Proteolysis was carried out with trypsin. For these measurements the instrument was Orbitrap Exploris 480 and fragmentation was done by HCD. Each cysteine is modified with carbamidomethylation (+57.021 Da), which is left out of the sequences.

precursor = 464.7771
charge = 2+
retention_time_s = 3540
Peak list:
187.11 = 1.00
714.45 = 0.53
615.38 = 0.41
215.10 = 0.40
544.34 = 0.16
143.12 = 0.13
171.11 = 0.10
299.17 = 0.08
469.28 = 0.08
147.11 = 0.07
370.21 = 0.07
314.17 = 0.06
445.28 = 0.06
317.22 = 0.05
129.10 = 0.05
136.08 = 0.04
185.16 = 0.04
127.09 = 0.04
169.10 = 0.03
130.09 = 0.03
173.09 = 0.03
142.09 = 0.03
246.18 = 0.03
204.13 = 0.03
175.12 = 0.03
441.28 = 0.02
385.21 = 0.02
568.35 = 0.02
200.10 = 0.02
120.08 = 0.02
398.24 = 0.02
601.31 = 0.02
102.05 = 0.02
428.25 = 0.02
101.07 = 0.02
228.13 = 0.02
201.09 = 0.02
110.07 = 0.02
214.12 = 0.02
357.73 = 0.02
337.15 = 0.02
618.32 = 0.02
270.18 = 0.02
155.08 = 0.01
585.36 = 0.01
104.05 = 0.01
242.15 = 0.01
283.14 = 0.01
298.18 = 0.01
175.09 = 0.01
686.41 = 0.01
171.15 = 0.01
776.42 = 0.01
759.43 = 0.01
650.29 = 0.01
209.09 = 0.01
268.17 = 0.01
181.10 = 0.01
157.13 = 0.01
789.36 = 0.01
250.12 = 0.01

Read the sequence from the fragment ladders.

Charge 2+ and m/z 464.7771 put the neutral mass of the precursor at 927.540 Da.

y ladder (C-terminus first), start = water + proton (19.018):
y1 147.11: +128.09 = K
y2 246.18: +99.07 = V
y3 317.22: +71.04 = A
y4 445.28: +128.06 = Q
y5 544.34: +99.06 = V
y6 615.38: +71.04 = A
y7 714.45: +99.07 = V
Interval from the last y ion to the full peptide (MH+): 214.10 = perhaps D + V (order unknown)

Stepping through the b ions from the N-terminus, beginning from a proton (1.007):
b2 215.10: +214.09 = perhaps D + V (order unknown)
b3 314.17: +99.07 = V
b4 385.21: +71.04 = A

These steps get as far as (214.09 Da)VAVQAVK, leaving the gaps open.

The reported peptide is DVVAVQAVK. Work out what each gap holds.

DV accounts for the 214.09 gap (calc. 214.095).
The peptide's calculated mass is 927.539 Da.

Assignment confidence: 99%
Peak annotations: {"101.07": "imm(Q)", "129.10": "y1-H2O", "130.09": "y1-NH3", "143.12": "int(VA-CO)", "147.11": "y1", "171.11": "int(VA)", "187.11": "a2", "200.10": "int(QA)", "215.10": "b2", "228.13": "int(VQ)", "246.18": "y2", "270.18": "int(VVA)", "299.17": "int(AVQ)", "314.17": "b3", "317.22": "y3", "357.73": "y7^2", "370.21": "int(AVQA)", "385.21": "b4", "398.24": "int(VAVQ)", "428.25": "y4-NH3", "445.28": "y4", "544.34": "y5", "615.38": "y6", "714.45": "y7"}